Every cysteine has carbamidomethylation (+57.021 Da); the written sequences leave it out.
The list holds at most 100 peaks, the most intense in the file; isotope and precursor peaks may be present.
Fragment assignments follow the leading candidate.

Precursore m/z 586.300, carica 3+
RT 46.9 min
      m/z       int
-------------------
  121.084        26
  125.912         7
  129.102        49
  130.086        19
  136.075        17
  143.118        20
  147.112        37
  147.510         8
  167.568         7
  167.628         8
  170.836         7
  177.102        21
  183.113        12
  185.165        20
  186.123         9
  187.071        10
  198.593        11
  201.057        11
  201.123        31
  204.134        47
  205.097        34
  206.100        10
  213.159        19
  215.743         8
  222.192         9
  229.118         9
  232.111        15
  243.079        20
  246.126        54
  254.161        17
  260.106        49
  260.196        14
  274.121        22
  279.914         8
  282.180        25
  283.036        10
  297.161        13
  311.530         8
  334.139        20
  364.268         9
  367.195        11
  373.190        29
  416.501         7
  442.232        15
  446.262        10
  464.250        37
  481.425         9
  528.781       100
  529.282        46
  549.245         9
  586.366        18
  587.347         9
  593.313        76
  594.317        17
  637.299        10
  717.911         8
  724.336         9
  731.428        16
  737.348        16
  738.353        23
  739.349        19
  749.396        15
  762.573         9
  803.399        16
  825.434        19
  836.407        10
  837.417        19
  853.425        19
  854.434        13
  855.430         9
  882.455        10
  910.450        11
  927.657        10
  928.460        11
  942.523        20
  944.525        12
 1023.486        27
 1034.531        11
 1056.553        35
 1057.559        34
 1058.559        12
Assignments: y1-18 (129.10), y1-17 (130.09), Imm-Y (136.08), y1 (147.11), y2-18 (186.12), y2 (204.13), a2 (232.11), b2 (260.11), y3 (367.20), b3 (373.19), y4 (464.25), y9^2+ (528.78), y9^2+ isotope (529.28), internal-PRPQN (593.31), internal-PRPQN isotope (594.32), y13^2+ (749.40), y7 (803.40), y9 (1056.55), y9 isotope (1057.56), y9 2nd isotope (1058.56)
Candidate: VCLVNDPRPQNPYGK
Estimated probability: 99%
Share of listed intensity explained: 43%
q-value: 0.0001
Protein's organism: Sparus aurata

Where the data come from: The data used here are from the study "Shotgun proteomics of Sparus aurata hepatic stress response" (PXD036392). Sample: Sparus aurata. Experimental condition: material: liver; trial: net handling; time: 45 days. Cleavage enzyme: trypsin. Acquired on Q Exactive.